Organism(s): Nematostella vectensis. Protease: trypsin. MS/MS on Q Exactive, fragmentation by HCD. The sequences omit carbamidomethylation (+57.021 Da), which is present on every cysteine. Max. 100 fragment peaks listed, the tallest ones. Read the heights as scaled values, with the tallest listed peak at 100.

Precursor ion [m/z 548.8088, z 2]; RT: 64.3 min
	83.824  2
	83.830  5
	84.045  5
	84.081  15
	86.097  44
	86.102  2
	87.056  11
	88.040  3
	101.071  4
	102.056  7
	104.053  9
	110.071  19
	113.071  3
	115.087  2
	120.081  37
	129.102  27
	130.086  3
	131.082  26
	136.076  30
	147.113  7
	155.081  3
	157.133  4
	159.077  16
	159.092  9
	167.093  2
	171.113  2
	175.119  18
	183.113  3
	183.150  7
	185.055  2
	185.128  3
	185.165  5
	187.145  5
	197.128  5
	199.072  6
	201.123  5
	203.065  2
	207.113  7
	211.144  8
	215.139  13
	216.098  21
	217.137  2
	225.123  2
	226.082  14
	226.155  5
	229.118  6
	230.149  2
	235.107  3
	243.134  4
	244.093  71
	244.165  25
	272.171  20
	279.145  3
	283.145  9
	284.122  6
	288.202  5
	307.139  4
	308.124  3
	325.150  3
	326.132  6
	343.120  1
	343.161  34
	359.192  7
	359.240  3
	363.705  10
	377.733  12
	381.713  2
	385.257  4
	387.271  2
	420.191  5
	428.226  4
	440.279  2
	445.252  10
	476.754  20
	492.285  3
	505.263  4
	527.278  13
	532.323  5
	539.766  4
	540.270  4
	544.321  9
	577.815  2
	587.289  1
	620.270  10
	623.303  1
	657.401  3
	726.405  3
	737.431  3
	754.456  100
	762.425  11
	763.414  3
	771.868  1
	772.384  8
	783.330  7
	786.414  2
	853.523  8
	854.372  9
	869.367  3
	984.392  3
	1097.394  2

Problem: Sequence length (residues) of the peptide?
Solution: It contains 10 residues.

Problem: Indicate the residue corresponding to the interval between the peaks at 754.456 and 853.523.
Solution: The spacing of 99.067 matches valine (V), whose residue mass is 99.068.

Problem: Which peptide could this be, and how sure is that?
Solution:
  NEVPLVGVNR [0.99]

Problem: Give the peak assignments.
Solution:
- 175.119: y1
- 445.252: y4
- 544.321: y5
- 657.401: y6
- 754.456: y7
- 377.733: y7^2+
- 853.523: y8
- 244.093: b2
- 343.161: b3
- 428.226: y4-17
- 737.431: y7-17
- 226.082: b2-18
- 325.150: b3-18
- 326.132: b3-17
- 87.056: a1
- 216.098: a2
- 84.045: imm E-18
- 86.097: imm L/I
- 102.056: imm E

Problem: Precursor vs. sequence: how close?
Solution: Calculated m/z: 548.8091; error: -0.6 ppm.